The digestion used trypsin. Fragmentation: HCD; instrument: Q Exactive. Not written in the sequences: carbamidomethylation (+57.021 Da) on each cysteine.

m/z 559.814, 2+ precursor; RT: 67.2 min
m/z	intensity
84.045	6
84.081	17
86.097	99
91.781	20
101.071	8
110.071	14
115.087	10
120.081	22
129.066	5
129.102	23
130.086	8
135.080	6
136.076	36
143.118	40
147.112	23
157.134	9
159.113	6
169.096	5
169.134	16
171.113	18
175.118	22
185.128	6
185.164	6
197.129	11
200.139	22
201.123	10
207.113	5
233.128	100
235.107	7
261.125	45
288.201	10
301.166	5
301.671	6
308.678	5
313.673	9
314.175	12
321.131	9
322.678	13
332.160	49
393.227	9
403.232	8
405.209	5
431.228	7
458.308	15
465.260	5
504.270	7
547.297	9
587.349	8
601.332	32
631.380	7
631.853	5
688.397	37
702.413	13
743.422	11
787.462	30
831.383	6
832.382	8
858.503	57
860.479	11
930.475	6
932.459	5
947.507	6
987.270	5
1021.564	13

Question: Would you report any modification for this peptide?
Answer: Negative.

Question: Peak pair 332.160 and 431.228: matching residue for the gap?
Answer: The separation is 99.068, consistent with valine (V) at residue mass 99.068.

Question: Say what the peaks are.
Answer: 175.118 is y1 +R, 458.308 is y4 +AIV, 587.349 is y5 +E, 688.397 is y6 +T, 787.462 is y7 +V, 858.503 is y8 +A, 1021.564 is y9 +Y, 261.125 is b2 +PY, 332.160 is b3 +A, 431.228 is b4 +V, 233.128 is a2, 403.232 is a4, 143.118 is internal-AV-28, 157.134 is internal-AI-28, 171.113 is internal-AV, 185.128 is internal-AI, 201.123 is internal-VT, 207.113 is internal-YA-28, 235.107 is internal-YA, 84.045 is immonium E-18, 86.097 is immonium L/I, 136.076 is immonium Y

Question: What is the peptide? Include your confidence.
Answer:
  PYAVTEAIVR (99%)

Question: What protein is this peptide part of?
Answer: Glutamine synthetase (Glul, P15105), residues 348 to 357 (other genes whose proteins hold it: 1).